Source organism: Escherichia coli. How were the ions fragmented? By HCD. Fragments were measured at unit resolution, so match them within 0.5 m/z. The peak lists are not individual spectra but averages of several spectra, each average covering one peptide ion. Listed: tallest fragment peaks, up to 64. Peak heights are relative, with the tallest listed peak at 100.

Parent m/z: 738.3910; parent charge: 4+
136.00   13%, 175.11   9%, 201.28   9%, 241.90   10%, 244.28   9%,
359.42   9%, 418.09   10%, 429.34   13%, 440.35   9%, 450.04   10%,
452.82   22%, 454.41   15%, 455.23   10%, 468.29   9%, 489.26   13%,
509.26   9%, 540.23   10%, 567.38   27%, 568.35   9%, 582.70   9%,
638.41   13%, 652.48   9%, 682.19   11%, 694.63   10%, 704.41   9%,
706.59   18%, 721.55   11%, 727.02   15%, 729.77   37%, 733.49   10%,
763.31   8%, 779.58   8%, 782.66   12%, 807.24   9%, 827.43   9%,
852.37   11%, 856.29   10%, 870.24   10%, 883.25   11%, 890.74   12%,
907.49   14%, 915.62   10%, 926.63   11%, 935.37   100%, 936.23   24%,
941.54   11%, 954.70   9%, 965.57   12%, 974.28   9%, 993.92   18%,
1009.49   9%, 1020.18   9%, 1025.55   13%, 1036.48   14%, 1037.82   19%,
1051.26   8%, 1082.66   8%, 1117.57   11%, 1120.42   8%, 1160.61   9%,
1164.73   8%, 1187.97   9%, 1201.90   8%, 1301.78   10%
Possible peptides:
1. TIHTIASGPGFPEDLIHQALLTAAYSAR, fairly confident
Calculated mass: 2949.5349 Da; Share of listed intensity explained: 36%; Bonds covered: 10 of 27; Protein: Cardiolipin synthase A (clsA, P0A6H8); Position in protein: 307-334; Order taken from the database: T1-G10, P12-I16, L21-T22, A24-A27
Assignments: 175.11 (y1 +R); 567.38 (y5); 638.41 (y6 +A); 852.37 (y8 +LT); 965.57 (y9 +L); 1036.48 (y10 +A); 1164.73 (y11 +Q); 582.70 (y11(2+)); 1301.78 (y12 +H); 935.37 (b10); 468.29 (b10(2+)); 1082.66 (b11 +F); 993.92 (b19(2+)); 763.31 (b8-H2O); 136.00 (Imm-Y); 568.35 (y5 isotope); 936.23 (b10 isotope)